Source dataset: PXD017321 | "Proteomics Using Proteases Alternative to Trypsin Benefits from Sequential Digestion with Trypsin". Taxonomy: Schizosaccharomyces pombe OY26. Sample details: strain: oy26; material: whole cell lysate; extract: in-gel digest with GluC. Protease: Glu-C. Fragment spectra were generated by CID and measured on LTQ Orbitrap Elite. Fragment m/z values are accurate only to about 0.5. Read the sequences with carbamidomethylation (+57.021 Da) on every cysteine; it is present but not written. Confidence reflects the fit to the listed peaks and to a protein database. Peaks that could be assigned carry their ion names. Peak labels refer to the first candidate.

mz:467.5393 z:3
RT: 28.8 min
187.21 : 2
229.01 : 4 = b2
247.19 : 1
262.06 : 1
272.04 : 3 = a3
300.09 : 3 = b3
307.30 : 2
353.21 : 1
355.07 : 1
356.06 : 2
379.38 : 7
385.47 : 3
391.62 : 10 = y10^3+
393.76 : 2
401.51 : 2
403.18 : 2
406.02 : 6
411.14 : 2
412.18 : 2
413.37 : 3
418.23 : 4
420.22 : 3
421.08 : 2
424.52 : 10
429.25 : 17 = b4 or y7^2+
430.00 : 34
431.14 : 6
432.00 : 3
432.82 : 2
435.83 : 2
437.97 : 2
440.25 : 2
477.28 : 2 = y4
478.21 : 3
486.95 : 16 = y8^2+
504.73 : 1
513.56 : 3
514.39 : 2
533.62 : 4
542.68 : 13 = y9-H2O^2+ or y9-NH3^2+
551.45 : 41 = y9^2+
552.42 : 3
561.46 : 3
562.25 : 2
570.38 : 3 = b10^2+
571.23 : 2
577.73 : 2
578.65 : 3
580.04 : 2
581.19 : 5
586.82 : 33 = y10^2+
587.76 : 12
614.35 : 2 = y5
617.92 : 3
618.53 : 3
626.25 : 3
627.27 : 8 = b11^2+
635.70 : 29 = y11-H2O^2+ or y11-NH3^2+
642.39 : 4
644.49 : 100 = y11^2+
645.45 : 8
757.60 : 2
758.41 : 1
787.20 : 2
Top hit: [Acetyl]-ADAEDSRHSKNE (99%)
Calculated mass: 1399.5964 Da; Bonds covered: 8 of 11; Protein's organism: Schizosaccharomyces pombe; Precursor neutral mass: 1399.596 Da